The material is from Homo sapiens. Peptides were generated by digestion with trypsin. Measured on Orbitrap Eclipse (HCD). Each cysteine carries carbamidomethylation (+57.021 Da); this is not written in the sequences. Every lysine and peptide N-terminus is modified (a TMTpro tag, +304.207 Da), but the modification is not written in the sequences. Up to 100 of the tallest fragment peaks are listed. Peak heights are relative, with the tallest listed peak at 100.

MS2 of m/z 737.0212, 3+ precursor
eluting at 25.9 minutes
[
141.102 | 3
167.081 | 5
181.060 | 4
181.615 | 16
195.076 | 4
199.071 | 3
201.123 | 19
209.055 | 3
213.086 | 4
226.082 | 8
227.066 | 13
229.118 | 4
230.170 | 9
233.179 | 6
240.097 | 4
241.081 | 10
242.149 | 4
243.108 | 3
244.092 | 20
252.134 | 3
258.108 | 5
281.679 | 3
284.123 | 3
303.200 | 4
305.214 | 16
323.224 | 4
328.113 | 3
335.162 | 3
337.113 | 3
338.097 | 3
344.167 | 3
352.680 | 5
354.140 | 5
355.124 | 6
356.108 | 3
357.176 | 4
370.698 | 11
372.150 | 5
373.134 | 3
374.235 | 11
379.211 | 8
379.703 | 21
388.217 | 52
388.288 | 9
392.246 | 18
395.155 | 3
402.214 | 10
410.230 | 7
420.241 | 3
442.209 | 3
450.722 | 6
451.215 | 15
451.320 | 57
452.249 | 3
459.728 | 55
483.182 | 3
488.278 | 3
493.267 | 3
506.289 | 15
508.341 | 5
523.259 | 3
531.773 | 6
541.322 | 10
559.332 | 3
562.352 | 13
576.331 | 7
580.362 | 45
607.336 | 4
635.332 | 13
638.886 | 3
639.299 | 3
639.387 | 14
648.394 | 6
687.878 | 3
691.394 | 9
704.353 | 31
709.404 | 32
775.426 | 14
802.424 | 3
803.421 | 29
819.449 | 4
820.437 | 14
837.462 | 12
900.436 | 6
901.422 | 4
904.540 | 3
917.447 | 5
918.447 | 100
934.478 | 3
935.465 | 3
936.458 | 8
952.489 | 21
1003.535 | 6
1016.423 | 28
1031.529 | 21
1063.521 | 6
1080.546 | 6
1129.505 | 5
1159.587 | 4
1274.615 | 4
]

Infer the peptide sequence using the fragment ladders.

Taking the precursor at m/z 737.0212 with its charge of 3+, we get a neutral mass of 2208.042 Da.

The y series goes from the C-terminus, and its starting value is water plus a proton (19.018):
y1 451.320: +432.302 = K(+304.21)
y2 580.362: +129.042 = E
y3 709.404: +129.042 = E
y4 837.462: +128.058 = Q
y5 952.489: +115.027 = D
y6 1080.546: +128.057 = Q
Final y -> MH+: 1128.50 = an unread stretch

For the b series, read from the N-terminus and start from a proton (1.007):
b1 392.246: +391.239 = S with the terminal +304.21
b2 506.289: +114.043 = N
b3 635.332: +129.043 = E
b? 1016.423: +381.091 = an unread stretch
b? 1129.505: +113.082 = L/I

Result: SNE<gap 381.091>LQDQEEK, incomplete where a mass is shown. Leu and Ile weigh the same, so both are written L.

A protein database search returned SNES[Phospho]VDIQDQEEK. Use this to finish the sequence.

S[Phospho]VD accounts for the 381.091 gap (calc. 381.094).
Peptide mass: 2208.044 Da (calculated).

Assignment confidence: near certain, 99%
Matched peaks:
451.320  y1
580.362  y2
709.404  y3
837.462  y4
952.489  y5
1080.546  y6
392.246  b1
506.289  b2
635.332  b3
1016.423  b6
1129.505  b7
562.352  y2-H2O
281.679  y2-H2O²⁺
691.394  y3-H2O
819.449  y4-H2O
820.437  y4-NH3
410.230  y4-H2O²⁺
934.478  y5-H2O
935.465  y5-NH3
1063.521  y6-NH3
531.773  y6-H2O²⁺
488.278  b2-H2O
803.421  b5-H3PO4
918.447  b6-H3PO4
1031.529  b7-H3PO4
1159.587  b8-H3PO4
1274.615  b9-H3PO4
607.336  a3
201.123  internal DI-CO
226.082  internal NE-H2O
229.118  internal DI
240.097  internal QE-H2O
242.149  internal IQ
244.092  internal NE
258.108  internal QE
355.124  internal DQE-H2O
357.176  internal DIQ
372.150  internal QDQ
373.134  internal DQE
305.214  whole tag